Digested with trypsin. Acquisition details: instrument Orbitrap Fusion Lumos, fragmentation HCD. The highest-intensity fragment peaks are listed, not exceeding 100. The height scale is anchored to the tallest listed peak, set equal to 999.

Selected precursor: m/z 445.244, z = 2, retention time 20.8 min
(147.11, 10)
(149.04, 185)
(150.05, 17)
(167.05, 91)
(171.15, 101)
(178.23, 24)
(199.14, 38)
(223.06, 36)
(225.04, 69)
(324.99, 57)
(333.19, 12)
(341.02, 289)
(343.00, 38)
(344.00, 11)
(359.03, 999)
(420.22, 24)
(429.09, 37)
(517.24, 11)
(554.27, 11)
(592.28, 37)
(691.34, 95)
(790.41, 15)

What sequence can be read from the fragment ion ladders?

At charge 2+, a precursor m/z of 445.244 gives a neutral mass of 888.473 Da.

Take water plus a proton (19.018) as the start and read the y series from the C-terminus:
y1 147.11: +128.09 = K
y2 333.19: +186.08 = W
y3 420.22: +87.03 = S
y5 592.28: +172.06 = a mass that would fit D + G
y6 691.34: +99.06 = V
y7 790.41: +99.07 = V
Spacing between the final y ion and MH+: 99.07 = V

Together the steps give VVV{172.06}SWK, with each open stretch written as its mass.

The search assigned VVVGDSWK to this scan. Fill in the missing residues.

GD accounts for the 172.06 gap (calc. 172.048).
Its calculated mass is 888.471 Da, and the precursor gives 888.473.

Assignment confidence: 0.99
Annotated peaks: 147.11 y1 +K; 333.19 y2 +W; 420.22 y3 +S; 592.28 y5 +GD; 691.34 y6 +V; 790.41 y7 +V; 199.14 b2 +VV; 517.24 y4-H2O; 171.15 a2